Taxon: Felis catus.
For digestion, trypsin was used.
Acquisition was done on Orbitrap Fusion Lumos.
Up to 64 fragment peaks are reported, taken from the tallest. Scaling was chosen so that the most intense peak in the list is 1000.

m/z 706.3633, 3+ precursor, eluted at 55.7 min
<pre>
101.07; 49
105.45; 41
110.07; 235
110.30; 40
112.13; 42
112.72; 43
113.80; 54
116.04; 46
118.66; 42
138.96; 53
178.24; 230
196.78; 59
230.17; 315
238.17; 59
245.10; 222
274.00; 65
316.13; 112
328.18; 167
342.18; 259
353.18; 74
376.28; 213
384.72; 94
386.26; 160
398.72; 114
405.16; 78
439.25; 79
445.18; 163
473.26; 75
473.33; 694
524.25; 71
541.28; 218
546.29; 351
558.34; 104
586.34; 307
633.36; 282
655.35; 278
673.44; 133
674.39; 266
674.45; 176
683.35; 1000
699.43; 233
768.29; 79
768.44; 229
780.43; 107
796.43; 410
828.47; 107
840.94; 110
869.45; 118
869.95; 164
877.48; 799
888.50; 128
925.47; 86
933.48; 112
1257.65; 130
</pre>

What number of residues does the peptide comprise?
Residue count: 14.

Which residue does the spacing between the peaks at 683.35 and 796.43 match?
The separation is 113.08, consistent with leucine or isoleucine (L/I) at residue mass 113.08.

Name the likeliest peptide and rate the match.
(+229.16)-GVC(+57.02)HIPM(+15.99)AEPFC(+57.02)PK(+229.16)
Estimated confidence: almost certain

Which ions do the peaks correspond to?
376.28 (y1 +K(+229.16)), 473.33 (y2 +P), 633.36 (y3 +C(+57.02)), 780.43 (y4 +F), 877.48 (y5 +P), 439.25 (y5²⁺), 386.26 (b2 +(+229.16)-GV), 546.29 (b3 +C(+57.02)), 683.35 (b4 +H), 342.18 (b4²⁺), 796.43 (b5 +I), 398.72 (b5²⁺), 1257.65 (y9-CH4SO), 655.35 (a4), 768.44 (a5), 245.10 (int PM(+15.99)), 316.13 (int PM(+15.99)A), 405.16 (int PFC(+57.02)), 445.18 (int PM(+15.99)AE), 110.07 (H immonium), 230.17 (cleaved tag)

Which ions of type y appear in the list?
y1, y2, y3, y4 and y5.

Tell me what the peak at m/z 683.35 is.
The ion at m/z 683.35 is b4, corresponding to the first 4 residues (GVCH), charge 1+.